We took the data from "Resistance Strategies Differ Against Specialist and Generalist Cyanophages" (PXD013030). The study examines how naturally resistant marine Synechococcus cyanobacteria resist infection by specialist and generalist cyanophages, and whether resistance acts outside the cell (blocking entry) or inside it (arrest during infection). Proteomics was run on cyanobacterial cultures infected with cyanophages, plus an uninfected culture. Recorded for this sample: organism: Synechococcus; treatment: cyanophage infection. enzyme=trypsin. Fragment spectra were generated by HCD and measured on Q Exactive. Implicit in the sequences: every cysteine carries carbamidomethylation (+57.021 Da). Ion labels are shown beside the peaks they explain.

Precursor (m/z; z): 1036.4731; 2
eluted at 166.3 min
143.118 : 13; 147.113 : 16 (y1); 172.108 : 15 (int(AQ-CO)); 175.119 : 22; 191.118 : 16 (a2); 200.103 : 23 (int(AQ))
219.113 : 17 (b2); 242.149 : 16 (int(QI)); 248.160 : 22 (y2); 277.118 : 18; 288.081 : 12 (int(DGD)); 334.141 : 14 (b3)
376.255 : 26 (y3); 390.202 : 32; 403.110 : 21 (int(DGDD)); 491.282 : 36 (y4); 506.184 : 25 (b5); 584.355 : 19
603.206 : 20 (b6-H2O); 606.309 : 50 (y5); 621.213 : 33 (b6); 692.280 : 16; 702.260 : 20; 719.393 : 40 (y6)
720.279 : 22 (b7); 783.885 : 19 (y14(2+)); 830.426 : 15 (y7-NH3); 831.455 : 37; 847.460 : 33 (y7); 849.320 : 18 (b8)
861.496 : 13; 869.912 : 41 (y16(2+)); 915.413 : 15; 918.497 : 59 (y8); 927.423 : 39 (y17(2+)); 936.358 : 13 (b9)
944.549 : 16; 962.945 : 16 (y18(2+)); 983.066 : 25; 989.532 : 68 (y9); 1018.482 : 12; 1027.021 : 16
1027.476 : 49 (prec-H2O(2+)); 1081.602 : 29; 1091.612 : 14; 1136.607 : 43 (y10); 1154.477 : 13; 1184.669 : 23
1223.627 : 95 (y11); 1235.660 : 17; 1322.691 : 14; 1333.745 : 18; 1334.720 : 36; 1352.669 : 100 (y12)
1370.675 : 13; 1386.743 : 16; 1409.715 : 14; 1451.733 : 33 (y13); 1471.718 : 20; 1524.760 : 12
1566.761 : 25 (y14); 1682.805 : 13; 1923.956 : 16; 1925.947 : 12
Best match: FADGDDVESFAAQIDDKTK
Match probability: 99%
Mass error: -3.2 ppm